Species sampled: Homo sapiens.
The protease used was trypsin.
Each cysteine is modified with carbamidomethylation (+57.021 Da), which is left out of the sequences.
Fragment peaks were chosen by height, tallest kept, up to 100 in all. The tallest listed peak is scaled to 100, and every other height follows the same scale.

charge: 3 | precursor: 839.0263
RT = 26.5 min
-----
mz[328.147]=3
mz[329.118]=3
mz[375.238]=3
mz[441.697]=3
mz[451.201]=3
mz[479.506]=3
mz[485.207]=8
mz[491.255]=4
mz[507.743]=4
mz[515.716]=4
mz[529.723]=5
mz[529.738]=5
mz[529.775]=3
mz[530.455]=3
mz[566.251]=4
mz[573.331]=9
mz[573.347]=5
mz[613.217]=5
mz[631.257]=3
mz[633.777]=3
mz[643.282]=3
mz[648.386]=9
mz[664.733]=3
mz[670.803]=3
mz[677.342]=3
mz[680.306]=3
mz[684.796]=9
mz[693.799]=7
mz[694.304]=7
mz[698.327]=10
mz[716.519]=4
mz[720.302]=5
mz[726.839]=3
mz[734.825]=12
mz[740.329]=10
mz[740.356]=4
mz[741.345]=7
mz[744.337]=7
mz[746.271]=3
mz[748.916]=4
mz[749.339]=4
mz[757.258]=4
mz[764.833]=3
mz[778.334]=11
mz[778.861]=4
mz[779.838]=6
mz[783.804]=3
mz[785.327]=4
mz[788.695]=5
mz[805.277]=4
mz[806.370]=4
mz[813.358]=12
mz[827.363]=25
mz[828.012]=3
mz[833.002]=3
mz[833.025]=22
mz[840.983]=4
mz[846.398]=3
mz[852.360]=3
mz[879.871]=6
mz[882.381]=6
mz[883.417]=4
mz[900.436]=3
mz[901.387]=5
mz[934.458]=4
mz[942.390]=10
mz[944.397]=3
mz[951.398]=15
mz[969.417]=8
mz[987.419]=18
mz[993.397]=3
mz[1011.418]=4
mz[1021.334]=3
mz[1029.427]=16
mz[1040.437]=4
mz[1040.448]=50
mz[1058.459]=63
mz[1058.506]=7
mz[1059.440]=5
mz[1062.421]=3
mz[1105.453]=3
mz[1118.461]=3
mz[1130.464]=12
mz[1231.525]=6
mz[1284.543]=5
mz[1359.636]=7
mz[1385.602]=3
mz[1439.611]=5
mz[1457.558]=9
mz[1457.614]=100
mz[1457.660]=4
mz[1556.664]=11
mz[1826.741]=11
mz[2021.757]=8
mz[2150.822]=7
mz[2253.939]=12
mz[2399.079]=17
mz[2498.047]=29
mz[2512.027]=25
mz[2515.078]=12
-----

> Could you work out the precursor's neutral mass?
The neutral mass is 2514.057 Da, from (m/z − 1.00728) × 3.

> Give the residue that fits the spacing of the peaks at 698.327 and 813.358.
Subtraction gives 115.031, which matches the residue mass of aspartate (D) (115.027).

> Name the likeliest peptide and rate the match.
- HTGMASIDSSAPETTSDSS(+79.97)PTLSR, very likely, 95%

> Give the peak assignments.
375.238 -> y3, 441.697 -> b9-H2O^2, 485.207 -> b10-H2O^2, 529.738 -> b11^2, 573.331 -> y5, 631.257 -> internal PETTSD, 633.777 -> b13-H2O^2, 680.306 -> b7-H2O, 698.327 -> b7, 720.302 -> y13-H2O^2, 734.825 -> b15-H2O^2, 740.329 -> y6, 764.833 -> y14^2, 778.334 -> b16-H2O^2, 806.370 -> prec-H3PO4^3, 813.358 -> b8, 827.363 -> y7, 833.025 -> prec-H2O^3, 882.381 -> b9-H2O, 942.390 -> y8, 969.417 -> b10-H2O, 987.419 -> b10, 1011.418 -> y9-H2O, 1029.427 -> y9, 1040.448 -> b11-H2O, 1058.459 -> b11, 1118.461 -> b22-H2O^2, 1130.464 -> y10, 1231.525 -> y11, 1284.543 -> b13, 1359.636 -> y13-H3PO4, 1385.602 -> b14, 1439.611 -> y13-H2O, 1457.614 -> y13, 2021.757 -> b20-H2O, 2253.939 -> b22, 2515.078 -> prec

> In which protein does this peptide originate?
Zinc finger SWIM domain-containing protein 8 (ZSWIM8, A7E2V4), residues 1138 to 1161.

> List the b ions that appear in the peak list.
b7, b8, b10, b11, b13, b14 and b22.